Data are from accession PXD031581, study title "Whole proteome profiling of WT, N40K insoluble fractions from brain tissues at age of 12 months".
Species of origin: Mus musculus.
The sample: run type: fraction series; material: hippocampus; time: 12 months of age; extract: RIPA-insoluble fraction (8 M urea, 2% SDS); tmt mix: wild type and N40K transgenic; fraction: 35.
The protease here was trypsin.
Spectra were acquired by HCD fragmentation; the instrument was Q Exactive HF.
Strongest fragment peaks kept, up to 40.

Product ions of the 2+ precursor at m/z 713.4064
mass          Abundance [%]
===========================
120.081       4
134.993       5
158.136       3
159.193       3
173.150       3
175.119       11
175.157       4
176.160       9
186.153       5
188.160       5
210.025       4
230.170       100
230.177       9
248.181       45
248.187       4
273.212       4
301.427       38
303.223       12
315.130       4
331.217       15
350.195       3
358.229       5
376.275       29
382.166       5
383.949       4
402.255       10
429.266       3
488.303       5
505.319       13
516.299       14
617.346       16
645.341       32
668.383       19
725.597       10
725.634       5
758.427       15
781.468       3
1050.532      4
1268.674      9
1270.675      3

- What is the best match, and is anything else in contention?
  [+229.1629]-TANEIYEK[+229.1629]
Match confidence: secure, 99%

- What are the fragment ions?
  230.170 tag ion | 303.223 a1 | 315.130 internal-ANE | 331.217 b1 | 376.275 y1 | 402.255 b2 | 488.303 a3 | 505.319 y2 | 516.299 b3 | 617.346 a4 | 645.341 b4 | 668.383 y3 | 758.427 b5 | 781.468 y4 | 1050.532 b7

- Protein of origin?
  ORC ubiquitin ligase 1 (Obi1, Q8K2Y0), residues 166 to 173.

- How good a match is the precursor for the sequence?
  By calculation the m/z is 713.4031, which means an error of +4.6 ppm.